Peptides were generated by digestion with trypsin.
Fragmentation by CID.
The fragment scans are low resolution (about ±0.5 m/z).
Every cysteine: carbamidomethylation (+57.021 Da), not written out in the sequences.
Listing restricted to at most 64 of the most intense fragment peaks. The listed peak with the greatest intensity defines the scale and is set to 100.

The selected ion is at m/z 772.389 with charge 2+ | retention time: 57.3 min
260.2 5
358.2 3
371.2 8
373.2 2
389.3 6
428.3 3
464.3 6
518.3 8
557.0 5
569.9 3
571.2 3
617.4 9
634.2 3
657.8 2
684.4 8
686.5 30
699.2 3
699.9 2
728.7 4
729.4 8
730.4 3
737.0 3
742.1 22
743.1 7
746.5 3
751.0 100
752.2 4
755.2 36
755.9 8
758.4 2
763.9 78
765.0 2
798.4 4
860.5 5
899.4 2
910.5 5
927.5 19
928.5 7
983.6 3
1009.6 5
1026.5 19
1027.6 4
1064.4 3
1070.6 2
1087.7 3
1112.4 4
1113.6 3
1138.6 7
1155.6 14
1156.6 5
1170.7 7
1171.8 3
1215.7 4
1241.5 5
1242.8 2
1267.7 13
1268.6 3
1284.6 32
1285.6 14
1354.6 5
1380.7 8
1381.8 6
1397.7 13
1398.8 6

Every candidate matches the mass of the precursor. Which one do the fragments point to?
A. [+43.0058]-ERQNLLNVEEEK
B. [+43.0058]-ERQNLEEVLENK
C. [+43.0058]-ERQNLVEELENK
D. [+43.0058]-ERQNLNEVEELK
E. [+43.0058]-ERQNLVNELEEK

D, that is, [+43.0058]-ERQNLNEVEELK.

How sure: highly likely, 90%
Assigned peaks: [(260.2, "y2 +LK"), (389.3, "y3 +E"), (518.3, "y4 +E"), (617.4, "y5 +V"), (746.5, "y6 +E"), (860.5, "y7 +N"), (1087.7, "y9 +NL"), (1215.7, "y10 +Q"), (686.5, "y11^2 +R"), (571.2, "b4"), (684.4, "b5 +L"), (798.4, "b6 +N"), (927.5, "b7 +E"), (1026.5, "b8 +V"), (1155.6, "b9 +E"), (1284.6, "b10 +E"), (1397.7, "b11 +L"), (371.2, "y3-H2O"), (729.4, "y6-NH3"), (1070.6, "y9-NH3"), (1354.6, "y11-NH3"), (910.5, "b7-NH3"), (1009.6, "b8-NH3"), (1138.6, "b9-NH3"), (1267.7, "b10-NH3"), (1380.7, "b11-NH3"), (899.4, "a7"), (730.4, "y6-NH3+i"), (928.5, "b7+i"), (1027.6, "b8+i"), (1156.6, "b9+i"), (1268.6, "b10-NH3+i"), (1285.6, "b10+i"), (1381.8, "b11-NH3+i"), (1398.8, "b11+i")]